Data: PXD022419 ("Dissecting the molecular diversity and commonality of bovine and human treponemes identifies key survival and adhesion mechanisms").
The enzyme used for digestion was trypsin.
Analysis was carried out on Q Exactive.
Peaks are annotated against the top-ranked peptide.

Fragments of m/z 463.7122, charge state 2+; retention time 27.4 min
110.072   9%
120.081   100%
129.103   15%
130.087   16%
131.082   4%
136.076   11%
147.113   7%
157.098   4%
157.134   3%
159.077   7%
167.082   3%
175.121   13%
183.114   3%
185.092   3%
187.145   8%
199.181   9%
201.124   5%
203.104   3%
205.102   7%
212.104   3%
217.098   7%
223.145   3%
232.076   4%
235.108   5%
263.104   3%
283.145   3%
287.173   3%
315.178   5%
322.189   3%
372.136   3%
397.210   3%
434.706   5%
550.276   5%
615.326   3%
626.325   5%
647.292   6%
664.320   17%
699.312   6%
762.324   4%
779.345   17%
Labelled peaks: 120.081: immonium F, 175.121: y(1), 235.108: a(2), 263.104: b(2), 322.189: y(2), 550.276: y(4), 647.292: y(5)-NH3, 664.320: y(5), 762.324: y(6)-NH3, 779.345: y(6)
Best match: FDNNNFR (99%)
Chemical formula: C40H55N13O13
Calculated monoisotopic mass: 925.4042 Da
Precursor mass error: +6.1 ppm
Share of listed intensity explained: 50%
Precursor neutral mass: 925.410 Da
Residues whose order the peaks leave open: none